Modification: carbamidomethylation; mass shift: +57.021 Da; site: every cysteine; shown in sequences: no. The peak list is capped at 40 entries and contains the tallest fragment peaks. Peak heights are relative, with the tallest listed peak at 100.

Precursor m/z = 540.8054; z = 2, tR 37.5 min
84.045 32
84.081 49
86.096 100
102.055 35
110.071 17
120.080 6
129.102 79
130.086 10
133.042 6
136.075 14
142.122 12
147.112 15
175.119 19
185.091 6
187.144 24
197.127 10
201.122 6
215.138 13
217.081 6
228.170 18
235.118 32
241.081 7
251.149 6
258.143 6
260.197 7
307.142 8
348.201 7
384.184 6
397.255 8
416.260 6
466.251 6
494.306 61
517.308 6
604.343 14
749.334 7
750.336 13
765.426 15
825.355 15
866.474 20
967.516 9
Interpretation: ITTGVDPHIK, probability 99%
Modifications: none | Molecular formula: C48H81N13O15 | Monoisotopic mass: 1079.5975 Da | Precursor error: -1.2 ppm | Explained intensity: 66% | Bonds covered: 7 of 9 | Order taken from the database: G4-D6
Identified fragments:
84.045 32 ?
84.081 49 imm. K-NH3
86.096 100 imm. L/I
102.055 35 ?
110.071 17 imm. H
120.080 6 ?
129.102 79 y1-H2O
130.086 10 y1-NH3
133.042 6 ?
136.075 14 ?
142.122 12 ?
147.112 15 y1
175.119 19 ?
185.091 6 ?
187.144 24 a2
197.127 10 b2-H2O
201.122 6 ?
215.138 13 b2
217.081 6 ?
228.170 18 ?
235.118 32 int(PH)
241.081 7 ?
251.149 6 int(HI)
258.143 6 int(TGV)
260.197 7 y2
307.142 8 ?
348.201 7 int(PHI)
384.184 6 ?
397.255 8 y3
416.260 6 ?
466.251 6 ?
494.306 61 y4
517.308 6 ?
604.343 14 ?
749.334 7 ?
750.336 13 ?
765.426 15 y7
825.355 15 ?
866.474 20 y8
967.516 9 y9

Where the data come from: The specimen is from Mytilus edulis. Conditions of this sample: material: digestive gland mitochondria; extract: phosphoprotein enrichment; treatment: hypoxia-reoxygenation (10 min anoxia, 15 min reoxygenation). Enzyme used for proteolysis: trypsin. Instrument for these spectra: Q Exactive.